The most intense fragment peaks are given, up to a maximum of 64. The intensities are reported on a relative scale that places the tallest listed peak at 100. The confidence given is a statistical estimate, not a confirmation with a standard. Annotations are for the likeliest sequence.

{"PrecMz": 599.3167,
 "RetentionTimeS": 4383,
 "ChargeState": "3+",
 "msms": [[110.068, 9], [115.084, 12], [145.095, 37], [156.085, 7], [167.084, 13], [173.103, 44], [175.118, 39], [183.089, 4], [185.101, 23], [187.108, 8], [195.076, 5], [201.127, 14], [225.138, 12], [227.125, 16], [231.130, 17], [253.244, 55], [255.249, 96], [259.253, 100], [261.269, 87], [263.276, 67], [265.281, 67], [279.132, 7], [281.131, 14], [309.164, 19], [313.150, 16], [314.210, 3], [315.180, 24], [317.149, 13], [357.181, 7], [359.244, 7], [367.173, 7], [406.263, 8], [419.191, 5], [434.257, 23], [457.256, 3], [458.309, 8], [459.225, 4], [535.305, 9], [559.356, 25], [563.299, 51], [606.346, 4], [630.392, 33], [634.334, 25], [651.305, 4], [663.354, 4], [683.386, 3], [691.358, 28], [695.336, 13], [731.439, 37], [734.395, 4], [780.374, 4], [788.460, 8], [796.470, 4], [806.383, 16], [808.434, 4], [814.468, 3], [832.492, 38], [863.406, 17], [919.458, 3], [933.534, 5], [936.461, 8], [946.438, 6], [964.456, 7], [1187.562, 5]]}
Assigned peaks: 175.118 [y1 +R]; 359.244 [y3 +LA]; 458.309 [y4 +V]; 559.356 [y5 +T]; 630.392 [y6 +A]; 731.439 [y7 +T]; 832.492 [y8 +T]; 933.534 [y9 +T]; 434.257 [b1 +(+304.21)-E]; 563.299 [b2 +E]; 634.334 [b3 +A]; 691.358 [b4 +G]; 806.383 [b5 +D]; 863.406 [b6 +G]; 964.456 [b7 +T]; 814.468 [y8-H2O]; 946.438 [b7-H2O]; 406.263 [a1]; 535.305 [a2]; 606.346 [a3]; 936.461 [a7]; 314.210 [int. TVL]
Candidate: (+304.21)-EEAGDGTTTATVLAR
Reliability: very strong
Share of listed intensity explained: 32%
Bonds covered: 13 of 14
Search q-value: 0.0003
Measured neutral mass: 1794.928 Da
Stretches of unproven order: L13-A14

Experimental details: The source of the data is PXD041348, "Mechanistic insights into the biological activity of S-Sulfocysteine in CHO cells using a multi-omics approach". The sample is from Cricetulus griseus. Sample conditions: run type: fraction series; strain: CHO-K1 GS; material: cells; extract: tryptic peptides, high pH reversed-phase fraction; fraction: fraction 1. Digest: trypsin. Instrument of acquisition: timsTOF Pro.